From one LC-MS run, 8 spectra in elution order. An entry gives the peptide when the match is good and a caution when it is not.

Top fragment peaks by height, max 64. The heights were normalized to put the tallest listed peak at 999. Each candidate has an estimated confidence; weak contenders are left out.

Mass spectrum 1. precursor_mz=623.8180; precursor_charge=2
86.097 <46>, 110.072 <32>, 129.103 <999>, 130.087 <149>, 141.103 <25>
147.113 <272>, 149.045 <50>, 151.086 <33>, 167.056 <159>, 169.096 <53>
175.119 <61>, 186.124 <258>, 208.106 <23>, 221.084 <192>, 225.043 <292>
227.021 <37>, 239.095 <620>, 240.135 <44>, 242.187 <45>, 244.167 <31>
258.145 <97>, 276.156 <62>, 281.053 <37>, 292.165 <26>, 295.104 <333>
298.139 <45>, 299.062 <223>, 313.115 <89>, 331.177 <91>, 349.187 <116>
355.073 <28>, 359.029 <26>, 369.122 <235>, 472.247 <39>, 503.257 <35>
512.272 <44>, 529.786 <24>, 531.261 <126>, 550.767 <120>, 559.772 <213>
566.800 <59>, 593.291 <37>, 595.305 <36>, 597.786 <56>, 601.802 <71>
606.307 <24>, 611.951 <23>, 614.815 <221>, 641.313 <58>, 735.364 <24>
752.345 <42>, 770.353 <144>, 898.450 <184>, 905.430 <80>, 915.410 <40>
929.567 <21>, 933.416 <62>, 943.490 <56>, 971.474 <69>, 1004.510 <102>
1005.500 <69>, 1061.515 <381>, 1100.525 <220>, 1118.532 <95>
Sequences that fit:
#1 GKYKEETIEK + a sodium ion in place of a proton (+21.982 Da) (site open) | probable
What each peak is:
imm L/I 86.097
y1-18 129.103
y1-17 130.087
y1 147.113
b2-17 169.096
b2 186.124
y2 298.139
b3-18 331.177
b3 349.187
y4 512.272
y8(2+) 531.261
b9(2+) 550.767
y9(2+) 595.305
p-18(2+) 614.815
y5 641.313
b6 735.364
y6-18 752.345
y6 770.353
y7 898.450
y8 1061.515
b9 1100.525

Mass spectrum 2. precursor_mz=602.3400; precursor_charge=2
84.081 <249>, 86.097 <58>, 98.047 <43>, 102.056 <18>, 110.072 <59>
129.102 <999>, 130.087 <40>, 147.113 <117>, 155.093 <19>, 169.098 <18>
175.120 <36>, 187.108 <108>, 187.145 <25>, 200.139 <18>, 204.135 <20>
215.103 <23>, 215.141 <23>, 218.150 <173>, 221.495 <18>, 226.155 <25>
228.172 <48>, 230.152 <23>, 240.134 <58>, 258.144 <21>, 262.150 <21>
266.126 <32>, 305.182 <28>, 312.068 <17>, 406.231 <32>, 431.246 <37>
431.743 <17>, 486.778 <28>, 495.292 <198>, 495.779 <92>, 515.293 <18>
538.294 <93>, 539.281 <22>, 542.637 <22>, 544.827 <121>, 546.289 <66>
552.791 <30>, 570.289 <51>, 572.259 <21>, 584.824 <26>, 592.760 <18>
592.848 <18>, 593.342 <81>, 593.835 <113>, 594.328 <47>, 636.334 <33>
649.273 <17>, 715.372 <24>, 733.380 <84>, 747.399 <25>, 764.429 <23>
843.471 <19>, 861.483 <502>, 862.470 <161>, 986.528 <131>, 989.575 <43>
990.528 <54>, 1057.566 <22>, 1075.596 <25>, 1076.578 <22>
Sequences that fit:
#1 DVKPKPIADAK and a sodium ion in place of a proton (+21.982 Da), position not fixed by the fragments | probable
What each peak is:
imm K-17 84.081
imm L/I 86.097
y1-18 129.102
y1-17 130.087
y1 147.113
a2 187.108
y2-18 200.139
b2 215.103
y2 218.150
internal KP 226.155
internal VK 228.172
y8(2+) 431.246
y9-17(2+) 486.778
y9(2+) 495.292
y5 539.281
y10(2+) 544.827
y6 636.334
y7-17 747.399
y7 764.429
y8-18 843.471
y8 861.483
b9 986.528
y9 989.575
b10 1057.566

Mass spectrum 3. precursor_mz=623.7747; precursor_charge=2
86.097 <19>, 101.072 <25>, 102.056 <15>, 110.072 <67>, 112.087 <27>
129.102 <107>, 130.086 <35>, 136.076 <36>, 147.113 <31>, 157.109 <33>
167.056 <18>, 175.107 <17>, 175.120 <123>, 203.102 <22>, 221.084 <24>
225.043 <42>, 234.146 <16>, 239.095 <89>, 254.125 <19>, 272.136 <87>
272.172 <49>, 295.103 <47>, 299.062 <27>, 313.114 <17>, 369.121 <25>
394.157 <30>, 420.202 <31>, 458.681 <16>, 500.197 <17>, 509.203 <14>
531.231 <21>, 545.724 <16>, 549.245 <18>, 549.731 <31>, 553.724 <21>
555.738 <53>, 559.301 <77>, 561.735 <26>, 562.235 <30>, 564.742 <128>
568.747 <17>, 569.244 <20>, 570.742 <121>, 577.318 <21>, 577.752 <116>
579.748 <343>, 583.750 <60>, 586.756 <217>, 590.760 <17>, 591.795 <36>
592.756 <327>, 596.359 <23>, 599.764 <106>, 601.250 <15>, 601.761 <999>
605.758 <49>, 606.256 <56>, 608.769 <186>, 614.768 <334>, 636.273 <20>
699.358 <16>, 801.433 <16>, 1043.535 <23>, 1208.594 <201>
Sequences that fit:
#1 TKTEISEMNR and a calcium ion in place of two protons (+37.947 Da), position not fixed by the fragments | favoured
What each peak is:
imm L/I 86.097
imm E 102.056
imm R-17 112.087
y1-18 157.109
y1 175.120
y2-17 272.136
y3 420.202
y7(2+) 458.681
y8-18(2+) 500.197
y8(2+) 509.203
y4-18 531.231
y4 549.245
y9-17(2+) 564.742
p-18(2+) 614.768
y5 636.273

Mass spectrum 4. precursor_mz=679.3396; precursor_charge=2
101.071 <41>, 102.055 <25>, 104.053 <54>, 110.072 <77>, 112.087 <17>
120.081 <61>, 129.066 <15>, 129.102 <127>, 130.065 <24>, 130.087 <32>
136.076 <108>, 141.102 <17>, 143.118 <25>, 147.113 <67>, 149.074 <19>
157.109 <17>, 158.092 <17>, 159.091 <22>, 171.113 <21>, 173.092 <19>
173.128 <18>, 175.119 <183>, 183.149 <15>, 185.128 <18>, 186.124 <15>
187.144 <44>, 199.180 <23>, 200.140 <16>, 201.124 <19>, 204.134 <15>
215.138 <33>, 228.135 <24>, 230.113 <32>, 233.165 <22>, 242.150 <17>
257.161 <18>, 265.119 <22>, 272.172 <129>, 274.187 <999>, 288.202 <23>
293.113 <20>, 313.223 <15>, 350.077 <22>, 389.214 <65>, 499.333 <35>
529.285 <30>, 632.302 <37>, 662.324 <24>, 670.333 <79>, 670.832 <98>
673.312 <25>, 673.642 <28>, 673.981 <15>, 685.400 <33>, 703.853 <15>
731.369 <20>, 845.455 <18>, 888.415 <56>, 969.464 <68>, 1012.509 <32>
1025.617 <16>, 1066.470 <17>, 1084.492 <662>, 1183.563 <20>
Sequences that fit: unknown

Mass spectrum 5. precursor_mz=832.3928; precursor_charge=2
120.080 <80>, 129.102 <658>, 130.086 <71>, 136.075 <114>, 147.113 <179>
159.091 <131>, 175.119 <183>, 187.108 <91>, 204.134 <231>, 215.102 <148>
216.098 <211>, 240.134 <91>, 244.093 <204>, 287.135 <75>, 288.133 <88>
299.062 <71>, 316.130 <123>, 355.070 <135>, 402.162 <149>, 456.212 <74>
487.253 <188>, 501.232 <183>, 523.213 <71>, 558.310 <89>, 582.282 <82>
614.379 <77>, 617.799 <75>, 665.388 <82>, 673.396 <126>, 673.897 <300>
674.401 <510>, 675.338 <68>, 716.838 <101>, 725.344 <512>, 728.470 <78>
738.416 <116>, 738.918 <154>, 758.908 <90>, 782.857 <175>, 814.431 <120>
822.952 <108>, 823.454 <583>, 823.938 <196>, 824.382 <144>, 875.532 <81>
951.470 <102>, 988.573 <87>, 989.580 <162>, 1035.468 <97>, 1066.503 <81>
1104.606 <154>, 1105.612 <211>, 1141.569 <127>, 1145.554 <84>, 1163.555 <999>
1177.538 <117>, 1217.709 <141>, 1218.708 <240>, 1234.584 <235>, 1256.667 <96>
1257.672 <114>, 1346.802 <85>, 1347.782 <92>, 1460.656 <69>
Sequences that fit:
#1 VDTNAPDLSLEGPEGK + a sodium ion in place of a proton (+21.982 Da) (site open) | probable
What each peak is:
y1-18 129.102
y1-17 130.086
y1 147.113
a2 187.108
y2 204.134
b2 215.102
internal TNA 287.135
internal DTNA 402.162
y5 487.253
b5 501.232
y11(2+) 582.282
y12(2+) 617.799
y14-17(2+) 716.838
y14(2+) 725.344
y15(2+) 782.857
y9 951.470
y10 1066.503
y11-18 1145.554
y11 1163.555
b11 1177.538
y12 1234.584
b14 1460.656

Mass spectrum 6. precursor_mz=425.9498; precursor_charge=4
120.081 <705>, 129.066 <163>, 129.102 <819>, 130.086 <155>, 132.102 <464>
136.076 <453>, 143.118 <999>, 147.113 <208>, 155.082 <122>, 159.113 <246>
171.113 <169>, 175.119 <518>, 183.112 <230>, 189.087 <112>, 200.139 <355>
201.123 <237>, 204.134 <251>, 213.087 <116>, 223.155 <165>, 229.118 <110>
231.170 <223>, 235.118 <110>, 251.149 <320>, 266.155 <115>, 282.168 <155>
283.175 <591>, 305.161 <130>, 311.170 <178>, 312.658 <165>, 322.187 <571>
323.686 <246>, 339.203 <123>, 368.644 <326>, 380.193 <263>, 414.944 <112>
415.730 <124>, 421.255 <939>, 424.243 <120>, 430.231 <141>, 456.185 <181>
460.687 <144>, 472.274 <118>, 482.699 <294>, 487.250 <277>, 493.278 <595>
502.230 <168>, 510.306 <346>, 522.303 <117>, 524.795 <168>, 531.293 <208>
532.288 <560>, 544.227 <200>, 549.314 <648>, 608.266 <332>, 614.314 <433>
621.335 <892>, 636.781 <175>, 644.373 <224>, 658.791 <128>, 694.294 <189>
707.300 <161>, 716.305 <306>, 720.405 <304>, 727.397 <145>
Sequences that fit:
#1 VGIDTPDIDIHGPEGK, carrying a calcium ion in place of two protons (+37.947 Da) at an undetermined site | probable
What each peak is:
a2 129.102
y1-17 130.086
y1 147.113
y2 204.134
y6(2+) 312.658
y4 430.231
y5 487.250
y9(2+) 502.230
y11(2+) 608.266
y12(2+) 658.791
y13-18(2+) 707.300
y13(2+) 716.305

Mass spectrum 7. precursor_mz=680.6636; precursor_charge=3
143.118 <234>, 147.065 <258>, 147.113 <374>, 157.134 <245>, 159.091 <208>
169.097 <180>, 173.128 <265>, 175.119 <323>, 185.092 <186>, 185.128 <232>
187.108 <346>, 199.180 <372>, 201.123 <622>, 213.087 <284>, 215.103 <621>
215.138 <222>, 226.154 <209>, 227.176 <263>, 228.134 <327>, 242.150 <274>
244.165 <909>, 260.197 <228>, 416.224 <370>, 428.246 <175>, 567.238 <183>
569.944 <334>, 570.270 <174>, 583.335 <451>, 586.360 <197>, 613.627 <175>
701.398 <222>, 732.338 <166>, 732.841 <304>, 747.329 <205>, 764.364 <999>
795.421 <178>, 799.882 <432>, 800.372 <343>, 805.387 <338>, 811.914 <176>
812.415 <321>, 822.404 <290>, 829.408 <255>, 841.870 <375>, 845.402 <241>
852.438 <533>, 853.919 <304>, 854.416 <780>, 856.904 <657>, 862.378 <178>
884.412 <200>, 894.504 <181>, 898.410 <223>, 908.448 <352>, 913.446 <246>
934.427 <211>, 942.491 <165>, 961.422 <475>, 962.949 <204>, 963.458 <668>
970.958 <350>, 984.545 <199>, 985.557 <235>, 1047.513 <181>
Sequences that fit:
#1 VDINAPDVDVQGPDWHLK plus a sodium ion in place of a proton (+21.982 Da), site not determined | probable
What each peak is:
y1 147.113
imm W 159.091
a2 187.108
b2 215.103
y2 260.197
y4 583.335
b7 747.329
y13(2+) 764.364
y6 795.421
y14(2+) 799.882
y7 852.438
y15(2+) 856.904
y16(2+) 913.446
b9 961.422
y17(2+) 970.958

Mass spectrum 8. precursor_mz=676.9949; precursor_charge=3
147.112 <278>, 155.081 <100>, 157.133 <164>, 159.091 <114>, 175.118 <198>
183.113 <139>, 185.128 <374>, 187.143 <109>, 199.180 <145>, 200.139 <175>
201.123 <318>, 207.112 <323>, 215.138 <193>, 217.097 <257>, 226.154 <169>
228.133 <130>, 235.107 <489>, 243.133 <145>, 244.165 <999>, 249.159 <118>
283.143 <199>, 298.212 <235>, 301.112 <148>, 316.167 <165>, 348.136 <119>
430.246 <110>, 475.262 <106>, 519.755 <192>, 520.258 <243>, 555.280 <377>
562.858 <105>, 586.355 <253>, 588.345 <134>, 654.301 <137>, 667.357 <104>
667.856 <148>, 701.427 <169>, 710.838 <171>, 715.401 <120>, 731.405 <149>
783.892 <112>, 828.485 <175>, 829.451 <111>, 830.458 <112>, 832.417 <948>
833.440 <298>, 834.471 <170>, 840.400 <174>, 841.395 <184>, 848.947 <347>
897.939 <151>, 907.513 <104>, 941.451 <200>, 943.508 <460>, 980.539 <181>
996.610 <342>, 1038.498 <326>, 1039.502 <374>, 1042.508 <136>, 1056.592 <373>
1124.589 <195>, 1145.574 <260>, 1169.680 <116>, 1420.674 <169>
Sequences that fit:
#1 FSMPGFKGEGPDVDVSLPK with a sodium ion in place of a proton (+21.982 Da) (unlocalised) | uncertain
What each peak is:
y1 147.112
a2 207.112
b2-18 217.097
y2-18 226.154
b2 235.107
y2 244.165
b3-18 348.136
internal PGFK 430.246
y16(3+) 555.280
y15(2+) 783.892
y16(2+) 832.417
y17(2+) 897.939
y18(2+) 941.451

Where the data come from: Organisms in this study: Homo sapiens and Mus musculus. The peptides come from proteins digested with trypsin. The spectra were recorded on Q Exactive.